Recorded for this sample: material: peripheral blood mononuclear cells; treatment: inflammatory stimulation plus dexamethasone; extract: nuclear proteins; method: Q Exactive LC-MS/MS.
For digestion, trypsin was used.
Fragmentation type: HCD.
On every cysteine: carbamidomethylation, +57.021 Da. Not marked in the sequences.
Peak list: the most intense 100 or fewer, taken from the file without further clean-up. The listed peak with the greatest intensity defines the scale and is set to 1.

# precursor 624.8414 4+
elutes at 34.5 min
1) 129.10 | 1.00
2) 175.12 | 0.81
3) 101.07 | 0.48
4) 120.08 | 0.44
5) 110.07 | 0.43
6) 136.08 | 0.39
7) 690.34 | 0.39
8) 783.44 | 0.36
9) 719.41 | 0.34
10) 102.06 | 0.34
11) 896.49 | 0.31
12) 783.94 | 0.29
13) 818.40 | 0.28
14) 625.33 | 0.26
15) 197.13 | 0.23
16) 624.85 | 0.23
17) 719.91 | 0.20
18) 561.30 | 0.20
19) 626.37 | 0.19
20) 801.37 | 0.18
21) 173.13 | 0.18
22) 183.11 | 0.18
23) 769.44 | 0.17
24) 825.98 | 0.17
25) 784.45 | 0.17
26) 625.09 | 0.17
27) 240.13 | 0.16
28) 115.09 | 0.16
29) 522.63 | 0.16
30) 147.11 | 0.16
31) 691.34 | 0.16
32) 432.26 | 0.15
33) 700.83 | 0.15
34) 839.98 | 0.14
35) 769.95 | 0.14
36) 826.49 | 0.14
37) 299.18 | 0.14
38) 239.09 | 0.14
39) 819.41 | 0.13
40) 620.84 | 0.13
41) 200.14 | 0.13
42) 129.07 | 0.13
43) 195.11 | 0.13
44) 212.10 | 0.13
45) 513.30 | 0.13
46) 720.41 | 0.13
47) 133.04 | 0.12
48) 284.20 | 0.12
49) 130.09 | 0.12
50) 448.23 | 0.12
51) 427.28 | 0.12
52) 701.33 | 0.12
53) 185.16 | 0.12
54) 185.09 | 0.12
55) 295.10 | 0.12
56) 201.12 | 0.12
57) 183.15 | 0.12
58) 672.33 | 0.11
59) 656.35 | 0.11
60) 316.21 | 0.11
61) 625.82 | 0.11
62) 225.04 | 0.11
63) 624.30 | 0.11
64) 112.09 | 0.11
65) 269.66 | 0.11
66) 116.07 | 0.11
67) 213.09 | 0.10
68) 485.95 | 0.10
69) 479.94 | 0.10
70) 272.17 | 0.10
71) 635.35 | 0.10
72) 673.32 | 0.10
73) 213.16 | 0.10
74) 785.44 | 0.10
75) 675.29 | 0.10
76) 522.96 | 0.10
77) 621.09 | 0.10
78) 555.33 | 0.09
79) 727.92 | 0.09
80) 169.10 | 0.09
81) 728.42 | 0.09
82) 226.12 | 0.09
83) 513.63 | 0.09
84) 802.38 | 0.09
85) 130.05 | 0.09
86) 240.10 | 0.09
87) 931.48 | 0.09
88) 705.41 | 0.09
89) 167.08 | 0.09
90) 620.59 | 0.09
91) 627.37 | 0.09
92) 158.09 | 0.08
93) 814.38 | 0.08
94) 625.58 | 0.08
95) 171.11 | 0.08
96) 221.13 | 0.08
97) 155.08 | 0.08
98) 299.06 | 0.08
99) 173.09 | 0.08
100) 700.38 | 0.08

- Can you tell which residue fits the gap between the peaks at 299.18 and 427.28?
  That is a gap of 128.10, so it matches lysine (K) (residue mass 128.09).

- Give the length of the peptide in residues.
  20 amino acid residues.

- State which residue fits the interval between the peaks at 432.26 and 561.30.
  The peaks are 129.04 apart, matching glutamate (E) with residue mass 129.04.

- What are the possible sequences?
  RAAKEEELLRLQQLQEEKER (almost certain, 99%)

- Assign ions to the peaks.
  * 175.12 = y1
* 432.26 = y3
* 561.30 = y4
* 690.34 = y5
* 818.40 = y6
* 931.48 = y7
* 785.44 = y12++
* 299.18 = b3
* 427.28 = b4
* 719.41 = b12++
* 479.94 = b12+++
* 783.44 = b13++
* 522.63 = b13+++
* 839.98 = b14++
* 158.09 = y1-NH3
* 672.33 = y5-H2O
* 673.32 = y5-NH3
* 801.37 = y6-NH3
* 269.66 = b5-H2O++
* 620.59 = prec-NH3++++
* 624.85 = prec++++
* 101.07 = imm(Q)
* 102.06 = imm(E)
* 112.09 = imm(R-NH3)
* 522.96 = b13+++ iso1
* 620.84 = prec-NH3++++ iso1
* 621.09 = prec-NH3++++ iso2
* 625.09 = prec++++ iso1
* 691.34 = y5 iso1
* 719.91 = b12++ iso1
* 720.41 = b12++ iso2
* 783.94 = b13++ iso1
* 784.45 = b13++ iso2
* 802.38 = y6-NH3 iso1
* 819.41 = y6 iso1

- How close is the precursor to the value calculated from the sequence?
  With a calculated m/z of 624.8437, the error comes to -3.6 ppm.

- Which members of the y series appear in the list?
  y1, y3, y4, y5, y6, y7 and y12.

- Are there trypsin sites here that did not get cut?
  Uncut after R1, K4, R10 and K18; total 4.

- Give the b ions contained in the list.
  b3, b4, b12, b13 and b14.